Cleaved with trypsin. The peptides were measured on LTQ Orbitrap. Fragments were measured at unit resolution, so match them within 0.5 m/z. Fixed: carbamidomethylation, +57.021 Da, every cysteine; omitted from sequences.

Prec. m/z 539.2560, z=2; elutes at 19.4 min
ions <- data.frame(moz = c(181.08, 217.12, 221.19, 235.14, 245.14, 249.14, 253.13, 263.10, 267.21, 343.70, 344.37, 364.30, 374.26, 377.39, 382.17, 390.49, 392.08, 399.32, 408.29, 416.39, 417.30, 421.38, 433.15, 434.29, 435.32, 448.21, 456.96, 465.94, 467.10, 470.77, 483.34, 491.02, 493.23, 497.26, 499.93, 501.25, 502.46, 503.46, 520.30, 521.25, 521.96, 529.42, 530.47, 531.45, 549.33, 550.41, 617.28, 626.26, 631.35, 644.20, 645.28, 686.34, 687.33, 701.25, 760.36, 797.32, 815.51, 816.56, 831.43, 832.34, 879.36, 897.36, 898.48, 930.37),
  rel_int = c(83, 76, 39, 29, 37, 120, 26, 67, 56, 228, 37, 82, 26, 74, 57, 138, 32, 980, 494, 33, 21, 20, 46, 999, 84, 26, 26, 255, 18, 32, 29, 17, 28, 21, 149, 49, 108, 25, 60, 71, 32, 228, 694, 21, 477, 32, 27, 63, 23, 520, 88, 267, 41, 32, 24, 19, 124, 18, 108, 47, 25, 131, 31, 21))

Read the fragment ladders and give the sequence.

Precursor m/z = 539.2560, charge = 2+, neutral mass = 1076.497 Da.

y series, C-terminal end first, starting from the mass of water plus a proton (19.018):
y(n) 181.08: +162.06 = a stretch of undetermined residues
y(n) 377.39: +196.31 = perhaps P + V (order unknown)
y(n) 434.29: +56.90 = G
y(n) 549.33: +115.04 = D
y(n) 686.34: +137.01 = H
y(n) 815.51: +129.17 = E
y(n) 930.37: +114.86 = D
MH+ minus the last y ion: 147.13 = F

The b series goes from the N-terminus, and its starting value is a proton (1.007):
b2 263.10: +262.09 = perhaps D + F, or D + M(+15.99), or M + M, or V + Y (order unknown)
b3 392.08: +128.98 = E
b5 644.20: +252.12 = perhaps D + H (order unknown)
b6 701.25: +57.05 = G
b8 897.36: +196.11 = perhaps P + V (order unknown)
Gap from the last b ion to MH+ - H2O: 162.13 = a stretch of undetermined residues

Putting the steps together: FDEHDG<196.11><162.06>. This is not a full sequence.

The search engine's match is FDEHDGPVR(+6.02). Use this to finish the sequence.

196.11 Da is PV, whose residues add up to 196.121.
162.06 Da is R(+6.02), whose residues add up to 162.121.
Its calculated mass is 1076.498 Da, and the precursor gives 1076.497.

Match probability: 0.99
Ion assignments: y1 (181.08), a2 (235.14), b2-H2O (245.14), b2 (263.10), y6++ (343.70), a3 (364.30), b3-H2O (374.26), y3 (377.39), b3 (392.08), y7++ (408.29), y4 (434.29), y4 isotope (435.32), y8++ (465.94), a4 (501.25), precursor-H2O++ (530.47), y5 (549.33), y5 isotope (550.41), b5-H2O (626.26), b5 (644.20), b5 isotope (645.28), y6 (686.34), y6 isotope (687.33), b6 (701.25), y7-H2O (797.32), y7 (815.51), y7 isotope (816.56), b8-H2O (879.36), b8 (897.36), b8 isotope (898.48), y8 (930.37)